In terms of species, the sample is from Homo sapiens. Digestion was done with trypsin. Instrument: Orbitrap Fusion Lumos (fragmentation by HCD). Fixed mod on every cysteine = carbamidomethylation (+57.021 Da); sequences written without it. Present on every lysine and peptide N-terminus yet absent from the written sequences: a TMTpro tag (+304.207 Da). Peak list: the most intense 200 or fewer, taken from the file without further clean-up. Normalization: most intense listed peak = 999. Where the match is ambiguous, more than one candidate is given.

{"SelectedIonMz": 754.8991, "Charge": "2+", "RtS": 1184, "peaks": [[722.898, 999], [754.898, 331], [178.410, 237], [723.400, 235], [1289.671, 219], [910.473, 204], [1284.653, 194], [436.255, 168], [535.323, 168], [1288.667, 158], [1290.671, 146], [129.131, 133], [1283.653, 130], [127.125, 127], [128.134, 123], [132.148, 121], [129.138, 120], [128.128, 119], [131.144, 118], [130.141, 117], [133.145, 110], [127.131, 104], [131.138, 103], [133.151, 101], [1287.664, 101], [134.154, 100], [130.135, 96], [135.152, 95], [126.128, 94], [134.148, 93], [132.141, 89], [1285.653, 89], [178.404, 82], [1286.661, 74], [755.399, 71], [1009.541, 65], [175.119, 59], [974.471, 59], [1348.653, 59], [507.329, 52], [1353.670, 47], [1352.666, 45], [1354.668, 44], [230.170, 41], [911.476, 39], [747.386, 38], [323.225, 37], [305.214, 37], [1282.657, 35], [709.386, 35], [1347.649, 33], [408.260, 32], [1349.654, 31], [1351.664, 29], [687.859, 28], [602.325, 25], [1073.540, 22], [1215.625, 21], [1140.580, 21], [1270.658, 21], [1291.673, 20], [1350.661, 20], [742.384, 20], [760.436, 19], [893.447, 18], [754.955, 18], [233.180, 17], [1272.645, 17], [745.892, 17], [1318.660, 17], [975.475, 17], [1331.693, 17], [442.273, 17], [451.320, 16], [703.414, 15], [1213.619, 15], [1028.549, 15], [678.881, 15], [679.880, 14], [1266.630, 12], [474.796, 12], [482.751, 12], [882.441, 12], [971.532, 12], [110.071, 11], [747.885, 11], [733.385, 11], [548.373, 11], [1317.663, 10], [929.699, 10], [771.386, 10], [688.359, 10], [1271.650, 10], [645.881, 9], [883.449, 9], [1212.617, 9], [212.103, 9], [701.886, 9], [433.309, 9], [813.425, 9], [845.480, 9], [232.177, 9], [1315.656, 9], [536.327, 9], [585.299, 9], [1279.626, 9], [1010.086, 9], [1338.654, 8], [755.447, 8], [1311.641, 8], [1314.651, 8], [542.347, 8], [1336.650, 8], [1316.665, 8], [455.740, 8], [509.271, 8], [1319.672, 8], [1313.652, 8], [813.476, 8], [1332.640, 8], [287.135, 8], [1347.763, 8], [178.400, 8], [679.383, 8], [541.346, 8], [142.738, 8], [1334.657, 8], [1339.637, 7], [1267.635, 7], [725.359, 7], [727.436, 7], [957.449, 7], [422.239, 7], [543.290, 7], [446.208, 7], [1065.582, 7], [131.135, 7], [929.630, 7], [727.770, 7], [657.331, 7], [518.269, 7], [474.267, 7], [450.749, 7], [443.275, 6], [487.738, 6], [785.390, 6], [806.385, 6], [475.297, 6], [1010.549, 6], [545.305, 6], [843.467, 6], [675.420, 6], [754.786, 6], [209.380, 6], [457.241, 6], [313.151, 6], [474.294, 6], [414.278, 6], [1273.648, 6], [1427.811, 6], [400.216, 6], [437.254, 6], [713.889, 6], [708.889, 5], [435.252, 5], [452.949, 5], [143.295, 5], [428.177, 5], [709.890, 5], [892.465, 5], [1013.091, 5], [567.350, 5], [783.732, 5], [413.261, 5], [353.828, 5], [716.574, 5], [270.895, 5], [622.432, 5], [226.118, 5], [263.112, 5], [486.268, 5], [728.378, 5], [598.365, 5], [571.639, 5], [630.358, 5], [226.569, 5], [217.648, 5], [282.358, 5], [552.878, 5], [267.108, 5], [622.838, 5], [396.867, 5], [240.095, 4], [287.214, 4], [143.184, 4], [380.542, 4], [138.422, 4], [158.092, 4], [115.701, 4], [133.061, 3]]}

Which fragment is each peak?
- y1 +R, 175.119
- y4 +GLE, 474.267
- y5 +A, 545.305
- y6 +G, 602.325
- y8 +GM[+15.9949], 806.385
- y10 +PA, 974.471
- y10(2+), 487.738
- y11 +V, 1073.540
- b1 +M, 436.255
- b2 +V, 535.323
- b4 +PA, 703.414
- b5 +G, 760.436
- y1-NH3, 158.092
- y2-NH3, 287.135
- y3-NH3, 400.216
- y4-NH3, 457.241
- y6-NH3, 585.299
- y8-CH4SO, 742.384
- y9-CH4SO, 813.425
- y10-CH4SO, 910.473
- y10-NH3, 957.449
- y10-CH4SO(2+), 455.740
- y11-CH4SO, 1009.541
- b6-CH4SO, 843.467
- b8-CH4SO, 971.532
- b9-CH4SO, 1028.549
- a1, 408.260
- a2, 507.329
- a4, 675.420
- prec-CH4SO(2+), 722.898
- prec-H2O(2+), 745.892
- prec(2+), 754.898
- intact tag, 305.214
- reporter ion, 126.128
- reporter ion, 127.125
- reporter ion, 127.131
- reporter ion, 128.128
- reporter ion, 128.134
- reporter ion, 129.131
- reporter ion, 129.138
- reporter ion, 130.135
- reporter ion, 130.141
- reporter ion, 131.135
- reporter ion, 131.138
- reporter ion, 131.144
- reporter ion, 132.141
- reporter ion, 132.148
- reporter ion, 133.145
- reporter ion, 133.151
- reporter ion, 134.148
- reporter ion, 134.154
- reporter ion, 135.152
- b1 iso1, 437.254
- b2 iso1, 536.327
- prec-CH4SO(2+) iso1, 723.400
- prec(2+) iso1, 755.399
- y10-CH4SO iso1, 911.476
- y10 iso1, 975.475
- y11-CH4SO iso1, 1010.549

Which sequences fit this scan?
MVPAGM[+15.9949]GAGLER, very strong, 99%

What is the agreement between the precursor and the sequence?
Computed m/z 754.8979, giving +1.6 ppm error.

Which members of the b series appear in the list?
b1, b2, b4 and b5.